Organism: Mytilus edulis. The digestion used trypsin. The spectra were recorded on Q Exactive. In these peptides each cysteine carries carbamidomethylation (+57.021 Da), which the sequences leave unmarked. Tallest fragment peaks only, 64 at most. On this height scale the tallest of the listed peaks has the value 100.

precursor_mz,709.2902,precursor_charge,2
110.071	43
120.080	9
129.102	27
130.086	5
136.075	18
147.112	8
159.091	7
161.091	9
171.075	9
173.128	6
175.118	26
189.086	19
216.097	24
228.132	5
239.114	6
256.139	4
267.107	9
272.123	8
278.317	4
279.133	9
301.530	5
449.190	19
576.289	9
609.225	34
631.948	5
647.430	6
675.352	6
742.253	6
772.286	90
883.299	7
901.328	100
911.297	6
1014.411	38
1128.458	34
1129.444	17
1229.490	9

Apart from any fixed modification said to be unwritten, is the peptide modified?
None.

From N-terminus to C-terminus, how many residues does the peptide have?
11 residues in total.

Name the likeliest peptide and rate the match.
{"TSTNLEYCCNR": 0.90}

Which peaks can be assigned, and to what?
y(1) (175.118) | y(3) (449.190) | y(4) (609.225) | y(5) (772.286) | y(6) (901.328) | y(7) (1014.411) | y(8) (1128.458) | y(9) (1229.490) | b(2) (189.086) | b(9) (1129.444) | b(2)-H2O (171.075) | b(3)-H2O (272.123) | a(2) (161.091) | internal-TN (216.097) | internal-NL (228.132) | Imm-Y (136.075)

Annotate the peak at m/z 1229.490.
m/z 1229.490 is assigned as y(9), that is, the last 9 residues (TNLEYCCNR), charge 1+.

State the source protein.
Fascin (MEDL_43946, A0A8S3TBM3), residues 404 to 414.